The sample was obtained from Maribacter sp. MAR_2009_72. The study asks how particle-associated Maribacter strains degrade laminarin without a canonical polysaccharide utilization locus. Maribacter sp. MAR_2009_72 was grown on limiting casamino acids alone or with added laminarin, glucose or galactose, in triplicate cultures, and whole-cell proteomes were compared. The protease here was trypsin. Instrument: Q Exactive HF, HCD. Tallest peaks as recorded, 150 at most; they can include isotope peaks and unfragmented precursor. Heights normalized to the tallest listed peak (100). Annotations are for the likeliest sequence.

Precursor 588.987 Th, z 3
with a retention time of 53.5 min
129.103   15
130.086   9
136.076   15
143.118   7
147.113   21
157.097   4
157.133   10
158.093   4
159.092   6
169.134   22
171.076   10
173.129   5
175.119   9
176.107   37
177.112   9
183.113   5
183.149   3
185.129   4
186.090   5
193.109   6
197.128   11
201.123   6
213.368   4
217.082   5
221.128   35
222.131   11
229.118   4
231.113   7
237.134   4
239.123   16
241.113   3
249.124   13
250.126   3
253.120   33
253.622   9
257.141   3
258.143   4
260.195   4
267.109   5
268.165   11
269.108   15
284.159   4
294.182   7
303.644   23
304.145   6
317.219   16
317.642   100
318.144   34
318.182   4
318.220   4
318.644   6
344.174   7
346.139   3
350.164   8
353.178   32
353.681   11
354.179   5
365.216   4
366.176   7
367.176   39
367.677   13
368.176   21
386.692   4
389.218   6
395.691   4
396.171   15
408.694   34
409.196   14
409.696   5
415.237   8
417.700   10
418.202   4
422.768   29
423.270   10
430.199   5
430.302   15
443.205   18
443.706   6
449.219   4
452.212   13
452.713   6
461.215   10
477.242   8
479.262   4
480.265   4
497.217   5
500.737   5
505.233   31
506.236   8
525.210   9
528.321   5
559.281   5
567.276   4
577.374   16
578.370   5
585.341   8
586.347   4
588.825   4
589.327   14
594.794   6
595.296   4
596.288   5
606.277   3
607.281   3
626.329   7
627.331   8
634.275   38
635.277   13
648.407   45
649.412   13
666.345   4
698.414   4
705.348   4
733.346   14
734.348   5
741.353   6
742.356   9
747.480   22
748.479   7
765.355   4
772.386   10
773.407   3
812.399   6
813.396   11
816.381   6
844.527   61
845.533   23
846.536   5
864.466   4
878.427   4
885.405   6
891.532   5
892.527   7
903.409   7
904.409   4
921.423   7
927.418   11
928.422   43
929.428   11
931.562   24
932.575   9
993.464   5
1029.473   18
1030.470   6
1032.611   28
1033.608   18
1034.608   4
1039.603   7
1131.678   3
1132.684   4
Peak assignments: 147.11 = y1, 260.20 = y2, 317.22 = y3, 430.30 = y4, 577.37 = y5, 648.41 = y6, 747.48 = y7, 844.53 = y8, 422.77 = y8++, 931.56 = y9, 1032.61 = y10, 1131.68 = y11, 269.11 = b2, 505.23 = b4, 253.12 = b4++, 634.28 = b5, 317.64 = b5++, 733.35 = b6, 367.18 = b6++, 417.70 = b7++, 921.42 = b8, 461.22 = b8++, 559.28 = b10++, 594.79 = b11++, 129.10 = y1-H2O, 130.09 = y1-NH3, 350.16 = b3-H2O, 816.38 = b7-H2O, 408.69 = b7-H2O++, 903.41 = b8-H2O, 452.21 = b8-H2O++, 500.74 = b9-H2O++, 241.11 = a2, 477.24 = a4, 606.28 = a5, 705.35 = a6, 169.13 = internal PV-CO, 173.13 = internal VT-CO, 183.11 = internal VT-H2O, 197.13 = internal PV, 201.12 = internal VT, 229.12 = internal EV, 237.13 = internal VH, 267.11 = internal HE, 268.17 = internal PVA, 284.16 = internal SPV, 318.18 = internal VAF, 366.18 = internal VHE, 368.18 = internal MVH, 389.22 = internal AFLG, 497.22 = internal MVHE, 528.32 = internal PVAFL, 585.34 = internal PVAFLG, 253.62 = b4++ 13C, 318.14 = b5++ 13C, 318.64 = b5++ 13C2, 367.68 = b6++ 13C, 409.20 = b7-H2O++ 13C, 409.70 = b7-H2O++ 13C2, 418.20 = b7++ 13C, 423.27 = y8++ 13C, 452.71 = b8-H2O++ 13C, 506.24 = b4 13C, 586.35 = internal PVAFLG 13C, 595.30 = b11++ 13C, 635.28 = b5 13C, 649.41 = y6 13C, 734.35 = b6 13C, 748.48 = y7 13C, 845.53 = y8 13C, 846.54 = y8 13C2, 904.41 = b8-H2O 13C, 1033.61 = y10 13C, 1034.61 = y10 13C2, 1132.68 = y11 13C
Interpretation: HMVHEVTSPVAFLGIK - 99%
Backbone bonds with an ion: 13 of 15 | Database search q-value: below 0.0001 | Precursor neutral mass: 1763.939 Da